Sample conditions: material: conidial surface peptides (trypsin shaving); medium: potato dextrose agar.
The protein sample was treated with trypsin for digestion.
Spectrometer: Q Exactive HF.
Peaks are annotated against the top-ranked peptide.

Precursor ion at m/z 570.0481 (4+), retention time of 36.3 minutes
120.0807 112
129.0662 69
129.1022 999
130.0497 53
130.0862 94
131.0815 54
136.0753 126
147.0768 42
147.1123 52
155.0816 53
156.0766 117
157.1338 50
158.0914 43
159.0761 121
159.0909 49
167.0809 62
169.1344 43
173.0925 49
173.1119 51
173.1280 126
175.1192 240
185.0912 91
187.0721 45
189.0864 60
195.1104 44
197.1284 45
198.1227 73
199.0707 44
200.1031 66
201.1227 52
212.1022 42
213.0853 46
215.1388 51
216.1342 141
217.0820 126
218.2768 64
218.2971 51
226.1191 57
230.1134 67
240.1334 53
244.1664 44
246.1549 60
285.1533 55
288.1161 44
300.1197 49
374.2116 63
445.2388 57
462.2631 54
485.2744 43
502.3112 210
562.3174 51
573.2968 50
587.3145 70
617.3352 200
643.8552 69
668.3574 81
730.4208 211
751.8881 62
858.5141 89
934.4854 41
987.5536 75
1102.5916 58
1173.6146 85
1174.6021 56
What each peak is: y1 = 175.1192 | y2 = 246.1549 | y3 = 374.2116 | y4 = 502.3112 | y5 = 617.3352 | y6 = 730.4208 | y7 = 858.5141 | y8 = 987.5536 | y9 = 1102.5916 | y10 = 1173.6146 | y10++ = 587.3145 | y11++ = 643.8552 | y13++ = 751.8881 | b2 = 216.1342 | b5 = 445.2388 | b6 = 573.2968 | y1-NH3 = 158.0914 | y4-NH3 = 485.2744 | b2-H2O = 198.1227 | b3-H2O = 285.1533 | int. SAA-H2O = 212.1022 | int. SAA = 230.1134
Likeliest peptide: SKSAAQTTSELADEKLDKQAR (99%)
Molecular formula: C93H161N29O37 | Monoisotopic mass: 2276.1608 Da | Mass error: +1.1 ppm | Backbone bonds with an ion: 15 of 20 | Observed mass: 2276.163 Da | Order taken from the database: S1-K2, S3-A5, S9-E10